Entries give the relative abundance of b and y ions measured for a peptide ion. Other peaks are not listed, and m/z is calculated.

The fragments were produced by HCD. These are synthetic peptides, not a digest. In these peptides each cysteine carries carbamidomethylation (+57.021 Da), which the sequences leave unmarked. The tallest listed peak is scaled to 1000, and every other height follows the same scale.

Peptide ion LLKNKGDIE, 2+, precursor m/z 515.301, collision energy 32
mz:148.060 int:430 [y(1)]
mz:227.175 int:130 [b(2)]
mz:261.145 int:160 [y(2)]
mz:385.232 int:170 [b(7)++]
mz:402.217 int:300 [y(7)++]
mz:441.774 int:110 [b(8)++]
mz:458.759 int:340 [y(8)++]
mz:469.313 int:50 [b(4)]
mz:561.288 int:130 [y(5)]
mz:675.331 int:380 [y(6)]
mz:769.457 int:320 [b(7)]
mz:803.426 int:1000 [y(7)]
mz:882.541 int:70 [b(8)]
mz:916.510 int:200 [y(8)]

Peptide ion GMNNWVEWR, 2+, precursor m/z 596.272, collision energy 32
mz:175.119 int:280 [y(1)]
mz:189.069 int:170 [b(2)]
mz:303.112 int:70 [b(3)]
mz:361.198 int:680 [y(2)]
mz:417.155 int:60 [b(4)]
mz:490.241 int:610 [y(3)]
mz:589.309 int:1000 [y(4)]
mz:603.234 int:60 [b(5)]
mz:775.389 int:520 [y(5)]
mz:889.432 int:320 [y(6)]
mz:1003.474 int:430 [y(7)]

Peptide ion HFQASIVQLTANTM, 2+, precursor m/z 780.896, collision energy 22
mz:150.058 int:18 [y(1)]
mz:251.106 int:164 [y(2)]
mz:285.135 int:36 [b(2)]
mz:365.149 int:109 [y(3)]
mz:413.193 int:18 [b(3)]
mz:436.186 int:73 [y(4)]
mz:456.240 int:36 [b(8)++]
mz:484.230 int:36 [b(4)]
mz:512.782 int:55 [b(9)++]
mz:537.234 int:146 [y(5)]
mz:563.306 int:91 [b(10)++]
mz:571.262 int:18 [b(5)]
mz:650.318 int:73 [y(6)]
mz:655.846 int:36 [b(12)++]
mz:684.346 int:127 [b(6)]
mz:706.370 int:1000 [b(13)++]
mz:778.376 int:91 [y(7)]
mz:783.415 int:200 [b(7)]
mz:877.445 int:36 [y(8)]
mz:911.473 int:164 [b(8)]
mz:1024.557 int:255 [b(9)]
mz:1125.605 int:164 [b(10)]
mz:1196.642 int:146 [b(11)]
mz:1310.685 int:91 [b(12)]

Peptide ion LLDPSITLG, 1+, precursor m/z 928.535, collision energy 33
mz:189.123 int:100 [y(2)]
mz:227.175 int:350 [b(2)]
mz:290.171 int:80 [y(3)]
mz:342.202 int:780 [b(3)]
mz:439.255 int:130 [b(4)]
mz:526.287 int:620 [b(5)]
mz:587.340 int:1000 [y(6)]
mz:639.371 int:630 [b(6)]
mz:702.367 int:80 [y(7)]
mz:740.419 int:640 [b(7)]
mz:853.503 int:170 [b(8)]

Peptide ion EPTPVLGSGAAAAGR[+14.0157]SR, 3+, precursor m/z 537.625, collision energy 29
mz:227.103 int:10 [b(2)]
mz:328.150 int:10 [b(3)]
mz:415.733 int:30 [y(9)++]
mz:459.249 int:70 [y(10)++]
mz:487.760 int:730 [y(11)++]
mz:544.302 int:1000 [y(12)++]
mz:593.836 int:170 [y(13)++]
mz:642.363 int:580 [y(14)++]
mz:692.886 int:150 [y(15)++]

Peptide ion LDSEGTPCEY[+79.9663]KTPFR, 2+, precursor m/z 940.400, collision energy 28
mz:175.119 int:50 [y(1)]
mz:316.150 int:30 [b(3)]
mz:419.240 int:240 [y(3)]
mz:520.288 int:150 [y(4)]
mz:603.262 int:40 [b(6)]
mz:639.273 int:500 [y(9)++]
mz:689.797 int:100 [y(10)++]
mz:718.307 int:190 [y(11)++]
mz:782.829 int:50 [y(12)++]
mz:826.345 int:470 [y(13)++]
mz:883.858 int:100 [y(14)++]
mz:891.412 int:220 [y(6)]
mz:1180.486 int:40 [y(8)]
mz:1277.538 int:1000 [y(9)]
mz:1378.586 int:40 [y(10)]
mz:1435.608 int:50 [y(11)]

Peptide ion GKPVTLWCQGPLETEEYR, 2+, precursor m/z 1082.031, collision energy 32
mz:175.119 int:149 [y(1)]
mz:186.124 int:128 [b(2)]
mz:283.176 int:43 [b(3)]
mz:338.182 int:277 [y(2)]
mz:382.245 int:149 [b(4)]
mz:467.225 int:106 [y(3)]
mz:483.293 int:64 [b(5)]
mz:596.267 int:85 [y(4)]
mz:596.377 int:170 [b(6)]
mz:697.315 int:192 [y(5)]
mz:782.456 int:106 [b(7)]
mz:826.358 int:85 [y(6)]
mz:942.487 int:85 [b(8)]
mz:989.472 int:447 [y(16)++]
mz:1036.495 int:298 [y(8)]
mz:1070.545 int:106 [b(9)]
mz:1093.516 int:766 [y(9)]
mz:1221.575 int:277 [y(10)]
mz:1381.605 int:809 [y(11)]
mz:1567.685 int:1000 [y(12)]
mz:1680.769 int:362 [y(13)]
mz:1781.816 int:277 [y(14)]
mz:1977.938 int:85 [y(16)]

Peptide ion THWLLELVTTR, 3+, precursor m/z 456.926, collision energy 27
mz:175.119 int:160 [y(1)]
mz:238.645 int:80 [y(4)++]
mz:239.114 int:140 [b(2)]
mz:276.167 int:110 [y(2)]
mz:326.184 int:50 [b(5)++]
mz:377.214 int:1000 [y(3)]
mz:425.193 int:200 [b(3)]
mz:476.283 int:770 [y(4)]
mz:538.277 int:380 [b(4)]
mz:589.367 int:380 [y(5)]
mz:651.361 int:220 [b(5)]
mz:718.409 int:150 [y(6)]
mz:780.404 int:420 [b(6)]
mz:893.488 int:150 [b(7)]

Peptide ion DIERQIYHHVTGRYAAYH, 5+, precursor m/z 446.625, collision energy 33
mz:156.077 int:1000 [y(1)]
mz:229.118 int:40 [b(2)]
mz:319.140 int:90 [y(2)]
mz:390.177 int:20 [y(3)]
mz:392.197 int:290 [y(10)+++]
mz:419.204 int:20 [y(7)++]
mz:437.883 int:90 [y(11)+++]
mz:461.214 int:20 [y(4)]
mz:469.728 int:110 [y(8)++]
mz:492.237 int:70 [y(12)+++]
mz:514.262 int:20 [b(4)]
mz:519.262 int:150 [y(9)++]
mz:587.791 int:120 [y(10)++]
mz:642.321 int:20 [b(5)]
mz:656.321 int:20 [y(11)++]
mz:755.405 int:30 [b(6)]
mz:938.448 int:20 [y(8)]

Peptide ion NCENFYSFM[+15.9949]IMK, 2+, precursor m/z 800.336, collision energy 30
mz:147.113 int:235 [y(1)]
mz:275.081 int:1000 [b(2)]
mz:278.153 int:368 [y(2)]
mz:391.237 int:191 [y(3)]
mz:404.123 int:441 [b(3)]
mz:518.166 int:177 [b(4)]
mz:538.273 int:206 [y(4)]
mz:665.235 int:162 [b(5)]
mz:685.341 int:235 [y(5)]
mz:772.373 int:912 [y(6)]
mz:935.437 int:941 [y(7)]
mz:1082.505 int:427 [y(8)]
mz:1196.548 int:544 [y(9)]
mz:1325.590 int:441 [y(10)]